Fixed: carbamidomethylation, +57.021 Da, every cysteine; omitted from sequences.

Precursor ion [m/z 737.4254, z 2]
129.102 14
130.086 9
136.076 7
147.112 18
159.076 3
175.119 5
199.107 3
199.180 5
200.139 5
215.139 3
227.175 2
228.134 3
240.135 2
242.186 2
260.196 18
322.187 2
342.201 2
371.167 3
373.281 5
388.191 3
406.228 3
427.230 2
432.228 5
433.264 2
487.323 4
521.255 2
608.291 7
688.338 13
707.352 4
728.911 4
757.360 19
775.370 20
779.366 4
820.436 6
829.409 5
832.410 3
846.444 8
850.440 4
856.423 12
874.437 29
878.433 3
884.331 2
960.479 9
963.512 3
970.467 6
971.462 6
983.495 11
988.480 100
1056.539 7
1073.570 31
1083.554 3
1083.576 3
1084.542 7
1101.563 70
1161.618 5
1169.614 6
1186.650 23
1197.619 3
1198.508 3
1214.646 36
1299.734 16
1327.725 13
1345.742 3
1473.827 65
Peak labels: y(1)+ at 147.112, y(2)+ at 260.196, y(3)+ at 373.281, b(6)+ at 688.338, b(7)+ at 775.370, b(7)++ at 388.191, b(8)+ at 874.437, b(9)+ at 988.480, b(10)+ at 1101.563, b(11)+ at 1214.646, b(12)+ at 1327.725, y(1)-H2O+ at 129.102, y(1)-NH3+ at 130.086, y(2)-H2O+ at 242.186, y(12)-H2O+ at 1299.734, b(7)-H2O+ at 757.360, b(8)-H2O+ at 856.423, b(9)-H2O+ at 970.467, b(9)-NH3+ at 971.462, b(10)-H2O+ at 1083.554, b(10)-NH3+ at 1084.542, b(11)-NH3+ at 1197.619, a(8)+ at 846.444, a(9)+ at 960.479, a(10)+ at 1073.570, a(11)+ at 1186.650, prec-NH3++ at 728.911, prec+ at 1473.827, internal-SA at 159.076, internal-LL-CO at 199.180, internal-NL-CO at 200.139, internal-LL at 227.175, internal-NL at 228.134
Peptide: RPFSAESVNLLLK
Assignment confidence: 99%
Modified residues: none; Theoretical neutral mass: 1472.8351 Da; Error: +0.8 ppm; Bond coverage: 7 of 12; Measured neutral mass: 1472.836 Da

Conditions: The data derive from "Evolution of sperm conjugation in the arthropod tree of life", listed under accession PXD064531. Sample details: organism: Cuerna striata; material: spermatostyles (pooled from several males); extract: SDS-PAGE gel slice, in-gel tryptic digest; fraction: gel slice 2. Cleavage enzyme: trypsin. Instrument | Orbitrap Fusion Lumos.